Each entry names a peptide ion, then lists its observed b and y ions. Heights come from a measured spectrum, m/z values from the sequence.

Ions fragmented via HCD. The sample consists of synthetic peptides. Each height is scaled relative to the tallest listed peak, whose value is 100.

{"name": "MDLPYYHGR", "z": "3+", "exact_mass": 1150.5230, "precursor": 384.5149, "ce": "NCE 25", "peak_list": [[175.119, 2, "y1+"], [185.103, 3, "y3++"], [232.140, 5, "y2+"], [247.075, 11, "b2+"], [266.635, 1, "y4++"], [348.167, 5, "y5++"], [369.199, 12, "y3+"], [396.693, 100, "y6++"], [453.235, 9, "y7++"], [510.749, 4, "y8++"], [532.263, 24, "y4+"], [695.326, 20, "y5+"], [792.379, 28, "y6+"]]}

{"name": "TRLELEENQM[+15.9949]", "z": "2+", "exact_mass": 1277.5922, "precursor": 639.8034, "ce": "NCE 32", "peak_list": [[166.053, 100, "y1+"], [258.156, 15, "b2+"], [294.112, 12, "y2+"], [371.240, 9, "b3+"], [408.155, 7, "y3+"], [493.251, 5, "b8++"], [500.283, 71, "b4+"], [557.280, 6, "b9++"], [613.367, 64, "b5+"], [742.409, 87, "b6+"], [871.452, 91, "b7+"], [985.495, 79, "b8+"], [1113.553, 35, "b9+"]]}

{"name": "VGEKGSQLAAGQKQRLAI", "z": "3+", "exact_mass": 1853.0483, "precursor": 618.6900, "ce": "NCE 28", "peak_list": [[132.102, 18, "y1+"], [157.097, 18, "b2+"], [286.140, 9, "b3+"], [400.219, 18, "b8++"], [435.738, 18, "b9++"], [457.283, 18, "y8++"], [492.801, 27, "y9++"], [528.320, 9, "y10++"], [600.383, 27, "y5+"], [686.347, 18, "b7+"], [692.407, 18, "y13++"], [720.918, 100, "y14++"], [728.478, 18, "y6+"], [784.965, 45, "y15++"], [799.431, 18, "b8+"], [870.468, 18, "b9+"], [877.997, 18, "y17++"], [913.558, 27, "y8+"], [984.595, 27, "y9+"]]}

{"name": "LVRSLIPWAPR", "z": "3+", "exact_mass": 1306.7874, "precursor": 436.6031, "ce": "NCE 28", "peak_list": [[175.119, 3, "y1+"], [272.172, 6, "y2+"], [285.192, 3, "b5++"], [313.674, 100, "y5++"], [343.209, 25, "y3+"], [369.261, 2, "b3+"], [390.261, 2, "b7++"], [456.293, 5, "b4+"], [483.300, 2, "b8++"], [529.288, 41, "y4+"], [569.377, 73, "b5+"], [626.341, 90, "y5+"], [682.461, 65, "b6+"]]}

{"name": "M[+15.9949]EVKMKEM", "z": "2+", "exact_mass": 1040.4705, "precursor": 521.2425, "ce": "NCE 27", "peak_list": [[150.058, 44, "y1+"], [277.085, 56, "b2+"], [279.101, 11, "y2+"], [376.154, 44, "b3+"], [407.196, 22, "y3+"], [446.717, 100, "b7++"], [538.236, 22, "y4+"], [635.289, 22, "b5+"], [666.331, 56, "y5+"], [763.384, 33, "b6+"], [765.400, 56, "y6+"], [892.427, 22, "b7+"], [894.442, 11, "y7+"]]}

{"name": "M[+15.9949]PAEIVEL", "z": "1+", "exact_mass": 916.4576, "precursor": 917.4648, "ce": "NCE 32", "peak_list": [[245.095, 45, "b2+"], [261.145, 2, "y2+"], [316.133, 30, "b3+"], [360.213, 4, "y3+"], [445.175, 100, "b4+"], [558.259, 69, "b5+"], [657.328, 26, "b6+"], [786.370, 10, "b7+"]]}

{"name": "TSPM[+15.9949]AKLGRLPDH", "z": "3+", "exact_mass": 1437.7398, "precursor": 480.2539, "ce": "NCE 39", "peak_list": [[156.077, 100, "y1+"], [189.087, 29, "b2+"], [271.104, 9, "y2+"], [347.685, 3, "y6++"], [368.156, 20, "y3+"], [404.227, 10, "y7++"], [468.275, 17, "y8++"], [481.241, 5, "y4+"], [503.793, 22, "y9++"], [536.303, 7, "b10++"], [577.311, 11, "y10++"], [584.829, 3, "b11++"], [625.837, 6, "y11++"], [637.342, 3, "y5+"], [694.363, 30, "y6+"], [807.447, 33, "y7+"], [935.542, 13, "y8+"], [1006.579, 11, "y9+"]]}

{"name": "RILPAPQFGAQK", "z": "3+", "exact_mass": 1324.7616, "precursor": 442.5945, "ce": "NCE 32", "peak_list": [[147.113, 7, "y1+"], [240.668, 3, "b4++"], [270.192, 8, "b2+"], [275.171, 5, "y2+"], [346.208, 5, "y3+"], [383.277, 100, "b3+"], [388.208, 20, "y7++"], [403.230, 20, "y4+"], [480.329, 5, "b4+"], [550.298, 35, "y5+"], [551.366, 90, "b5+"], [678.357, 9, "y6+"], [775.410, 16, "y7+"]]}

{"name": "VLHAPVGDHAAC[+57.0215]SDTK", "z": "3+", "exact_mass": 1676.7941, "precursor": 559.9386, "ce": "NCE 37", "peak_list": [[147.113, 42, "y1+"], [248.160, 100, "y2+"], [350.219, 68, "b3+"], [363.187, 5, "y3+"], [421.256, 23, "b4+"], [445.195, 9, "y8++"], [450.219, 11, "y4+"], [463.746, 9, "b9++"], [499.264, 5, "b10++"], [531.219, 9, "y10++"], [534.783, 4, "b11++"], [580.754, 10, "y11++"], [610.250, 23, "y5+"], [629.280, 38, "y12++"], [664.799, 27, "y13++"], [681.287, 40, "y6+"], [733.328, 4, "y14++"], [752.324, 43, "y7+"], [789.425, 8, "b8+"], [889.383, 17, "y8+"], [1061.432, 26, "y10+"], [1160.500, 8, "y11+"], [1257.553, 19, "y12+"]]}

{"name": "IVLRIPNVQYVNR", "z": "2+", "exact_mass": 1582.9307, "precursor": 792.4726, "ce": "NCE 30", "peak_list": [[175.119, 40, "y1+"], [213.160, 27, "b2+"], [482.345, 31, "b4+"], [595.429, 16, "b5+"], [598.861, 11, "b10++"], [686.396, 13, "y11++"], [806.525, 12, "b7+"], [989.516, 100, "y8+"], [1033.652, 15, "b9+"], [1102.600, 40, "y9+"], [1196.715, 10, "b10+"], [1295.783, 12, "b11+"], [1409.826, 26, "b12+"]]}

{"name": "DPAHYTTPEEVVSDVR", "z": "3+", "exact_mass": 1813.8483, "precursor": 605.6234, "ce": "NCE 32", "peak_list": [[175.119, 11, "y1+"], [213.087, 2, "b2+"], [274.187, 100, "y2+"], [284.124, 2, "b3+"], [288.161, 4, "y5++"], [337.695, 1, "y6++"], [389.214, 10, "y3+"], [421.183, 12, "b4+"], [442.201, 3, "b8++"], [476.246, 58, "y4+"], [506.722, 5, "b9++"], [515.264, 15, "y9++"], [571.243, 13, "b10++"], [575.315, 91, "y5+"], [584.246, 15, "b5+"], [620.778, 2, "b11++"], [674.383, 40, "y6+"], [685.294, 12, "b6+"], [786.342, 37, "b7+"], [803.426, 37, "y7+"], [932.468, 11, "y8+"], [1012.437, 16, "b9+"], [1029.521, 7, "y9+"], [1141.480, 27, "b10+"], [1240.548, 7, "b11+"]]}

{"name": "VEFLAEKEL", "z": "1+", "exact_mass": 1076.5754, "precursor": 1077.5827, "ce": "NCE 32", "peak_list": [[229.118, 74, "b2+"], [376.187, 100, "b3+"], [389.239, 50, "y3+"], [489.271, 26, "b4+"], [518.282, 21, "y4+"], [560.308, 24, "b5+"], [589.319, 27, "y5+"], [689.350, 16, "b6+"], [702.403, 11, "y6+"], [817.445, 6, "b7+"], [849.472, 15, "y7+"], [946.488, 50, "b8+"]]}